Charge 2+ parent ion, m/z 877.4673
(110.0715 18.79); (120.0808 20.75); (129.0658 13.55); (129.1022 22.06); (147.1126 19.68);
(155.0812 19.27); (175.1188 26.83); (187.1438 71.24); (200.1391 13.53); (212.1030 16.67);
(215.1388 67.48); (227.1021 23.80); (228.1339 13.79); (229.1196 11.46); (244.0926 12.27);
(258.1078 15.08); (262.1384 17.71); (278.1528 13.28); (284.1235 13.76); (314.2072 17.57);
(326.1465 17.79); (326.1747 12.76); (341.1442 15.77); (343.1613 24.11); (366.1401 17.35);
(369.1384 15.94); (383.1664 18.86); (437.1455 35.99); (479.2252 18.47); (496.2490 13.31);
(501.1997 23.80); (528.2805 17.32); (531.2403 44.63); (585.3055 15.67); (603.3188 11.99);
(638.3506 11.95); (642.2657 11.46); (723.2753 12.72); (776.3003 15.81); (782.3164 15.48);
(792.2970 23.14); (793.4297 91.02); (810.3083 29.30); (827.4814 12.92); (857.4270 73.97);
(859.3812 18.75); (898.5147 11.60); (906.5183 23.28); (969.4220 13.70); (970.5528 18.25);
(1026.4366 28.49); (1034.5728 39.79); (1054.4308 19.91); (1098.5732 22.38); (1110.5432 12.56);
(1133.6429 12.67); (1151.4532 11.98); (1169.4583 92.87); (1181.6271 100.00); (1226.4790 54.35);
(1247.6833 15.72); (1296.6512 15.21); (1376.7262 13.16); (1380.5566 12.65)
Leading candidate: TIVENVQLPHTLM[Oxidation]SR
How sure: 90%
Elemental formula: C75H128N22O24S
Theoretical neutral mass: 1752.9193 Da
Measured neutral mass: 1752.920 Da
Stretches of unproven order: T1-I2, E4-V6, Q7-L8, P9-S14
Annotation: immonium H = 110.0715, y1 = 175.1188, a2 = 187.1438, b2 = 215.1388, b3 = 314.2072, b6-18 = 638.3506, y7-64 = 793.4297, y7 = 857.4270, y8-64 = 906.5183, y9-64 = 1034.5728, y9 = 1098.5732, y10-64 = 1133.6429, y11-64 = 1247.6833, y12-64 = 1376.7262

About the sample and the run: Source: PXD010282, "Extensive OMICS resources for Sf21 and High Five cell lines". Species in the dataset: Spodoptera frugiperda and Trichoplusia ni. Recorded for this sample: strain: Sf21; material: cells; extract: tryptic peptides, high pH reversed-phase prefractionated; method: MaxQuant Andromeda peak list, HCD FTMS. The digest was prepared with trypsin. Note that fragments of known charge are reported as if singly charged.